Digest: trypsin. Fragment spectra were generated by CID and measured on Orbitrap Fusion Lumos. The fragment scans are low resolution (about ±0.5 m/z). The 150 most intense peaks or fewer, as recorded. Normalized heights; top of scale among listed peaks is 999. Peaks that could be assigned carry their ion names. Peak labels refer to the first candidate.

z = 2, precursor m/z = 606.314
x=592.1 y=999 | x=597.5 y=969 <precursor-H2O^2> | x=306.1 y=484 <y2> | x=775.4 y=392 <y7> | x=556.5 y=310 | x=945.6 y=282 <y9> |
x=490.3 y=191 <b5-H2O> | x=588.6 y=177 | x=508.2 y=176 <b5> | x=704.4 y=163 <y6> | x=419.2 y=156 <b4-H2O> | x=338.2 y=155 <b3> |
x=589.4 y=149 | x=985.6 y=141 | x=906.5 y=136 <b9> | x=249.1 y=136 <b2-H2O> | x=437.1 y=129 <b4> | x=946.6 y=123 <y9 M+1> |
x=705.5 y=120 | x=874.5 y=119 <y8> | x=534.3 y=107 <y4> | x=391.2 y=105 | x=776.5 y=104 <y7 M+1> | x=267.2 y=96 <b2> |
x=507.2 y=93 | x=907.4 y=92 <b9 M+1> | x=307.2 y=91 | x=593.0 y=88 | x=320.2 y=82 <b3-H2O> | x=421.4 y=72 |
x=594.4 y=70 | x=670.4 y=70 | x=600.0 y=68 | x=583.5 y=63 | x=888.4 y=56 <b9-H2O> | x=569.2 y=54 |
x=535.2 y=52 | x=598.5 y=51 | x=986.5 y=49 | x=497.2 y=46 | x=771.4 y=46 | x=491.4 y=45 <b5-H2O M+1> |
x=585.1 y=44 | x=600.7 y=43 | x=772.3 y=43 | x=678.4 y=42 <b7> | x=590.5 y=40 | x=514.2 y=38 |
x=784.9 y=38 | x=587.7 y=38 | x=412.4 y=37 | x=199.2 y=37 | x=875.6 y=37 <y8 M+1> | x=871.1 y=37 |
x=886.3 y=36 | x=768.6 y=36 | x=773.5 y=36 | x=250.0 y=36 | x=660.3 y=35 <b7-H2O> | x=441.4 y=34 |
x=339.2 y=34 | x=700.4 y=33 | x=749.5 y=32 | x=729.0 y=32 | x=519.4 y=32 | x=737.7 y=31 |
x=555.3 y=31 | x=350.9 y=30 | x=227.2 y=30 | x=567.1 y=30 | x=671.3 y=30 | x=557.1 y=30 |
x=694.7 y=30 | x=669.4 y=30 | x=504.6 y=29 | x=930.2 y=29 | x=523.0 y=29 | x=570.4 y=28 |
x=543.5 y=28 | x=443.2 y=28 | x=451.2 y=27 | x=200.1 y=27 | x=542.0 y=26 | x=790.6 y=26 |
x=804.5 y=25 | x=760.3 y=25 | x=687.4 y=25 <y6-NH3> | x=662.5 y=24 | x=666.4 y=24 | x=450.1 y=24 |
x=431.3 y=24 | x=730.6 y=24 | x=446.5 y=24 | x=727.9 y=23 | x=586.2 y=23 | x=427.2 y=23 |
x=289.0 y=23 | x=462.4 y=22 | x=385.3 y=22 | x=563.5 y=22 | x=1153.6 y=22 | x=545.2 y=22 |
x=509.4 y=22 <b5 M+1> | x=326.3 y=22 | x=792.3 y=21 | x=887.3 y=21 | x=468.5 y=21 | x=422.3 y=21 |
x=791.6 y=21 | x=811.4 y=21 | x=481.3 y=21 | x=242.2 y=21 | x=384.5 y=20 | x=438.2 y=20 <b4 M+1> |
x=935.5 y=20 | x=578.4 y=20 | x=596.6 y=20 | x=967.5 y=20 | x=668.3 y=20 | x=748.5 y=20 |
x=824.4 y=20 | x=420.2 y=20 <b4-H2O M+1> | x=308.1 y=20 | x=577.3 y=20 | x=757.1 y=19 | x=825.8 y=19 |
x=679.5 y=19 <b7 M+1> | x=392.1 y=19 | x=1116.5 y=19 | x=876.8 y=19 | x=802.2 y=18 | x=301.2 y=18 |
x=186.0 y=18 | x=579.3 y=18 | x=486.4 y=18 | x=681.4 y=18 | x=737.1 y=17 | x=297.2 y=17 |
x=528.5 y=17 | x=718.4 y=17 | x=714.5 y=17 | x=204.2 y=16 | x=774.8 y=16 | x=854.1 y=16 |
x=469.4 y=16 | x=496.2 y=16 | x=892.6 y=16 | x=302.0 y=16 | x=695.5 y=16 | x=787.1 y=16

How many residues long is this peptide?
11 residues.

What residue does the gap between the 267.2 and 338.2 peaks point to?
A residue mass of 71.0, that of alanine (A), matches the observed gap of 71.0.

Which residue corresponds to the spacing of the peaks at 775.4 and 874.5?
Subtraction gives 99.1, which matches the residue mass of valine (V) (99.1).

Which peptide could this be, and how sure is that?
EHAVAVALDMR (almost certain, 99%)